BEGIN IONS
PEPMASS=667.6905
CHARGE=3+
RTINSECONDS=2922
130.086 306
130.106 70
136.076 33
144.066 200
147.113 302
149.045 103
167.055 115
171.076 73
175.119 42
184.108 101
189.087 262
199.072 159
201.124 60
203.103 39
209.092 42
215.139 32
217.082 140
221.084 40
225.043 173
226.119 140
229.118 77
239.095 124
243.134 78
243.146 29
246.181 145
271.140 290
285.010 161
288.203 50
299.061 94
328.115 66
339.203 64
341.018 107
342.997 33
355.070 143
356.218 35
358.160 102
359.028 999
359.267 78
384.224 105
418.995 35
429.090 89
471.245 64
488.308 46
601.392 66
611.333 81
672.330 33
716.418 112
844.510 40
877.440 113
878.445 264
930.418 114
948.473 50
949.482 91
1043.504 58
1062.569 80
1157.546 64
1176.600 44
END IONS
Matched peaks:
* 147.113 = y1
* 246.181 = y2
* 359.267 = y3
* 488.308 = y4
* 601.392 = y5
* 716.418 = y6
* 844.510 = y7
* 217.082 = b2
* 672.330 = b6
* 930.418 = b8
* 1043.504 = b9
* 1157.546 = b10
* 878.445 = b15++
* 130.086 = y1-NH3
* 199.072 = b2-H2O
* 328.115 = b3-H2O
* 189.087 = a2
* 356.218 = internal-LEL
* 358.160 = internal-DLE
* 471.245 = internal-DLEL
Interpretation: DTEGLRQ[Deamidated]ELNKDLELVK
Confidence: highly likely, 95%
Calculated monoisotopic mass: 2000.0426 Da | Explained intensity: 37% | Taxon: Equus caballus | Observed mass: 2000.050 Da | Stretches of unproven order: D1-T2, E3-R6, Q7-E8

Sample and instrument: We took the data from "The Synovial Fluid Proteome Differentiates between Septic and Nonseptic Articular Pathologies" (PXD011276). Species: Equus caballus. Recorded for this sample: material: synovial fluid; health: osteochondrosis; extract: ProteoMiner low-abundance protein enrichment, on-bead tryptic digest. The proteins had been digested by trypsin. The measurements were made on Q Exactive.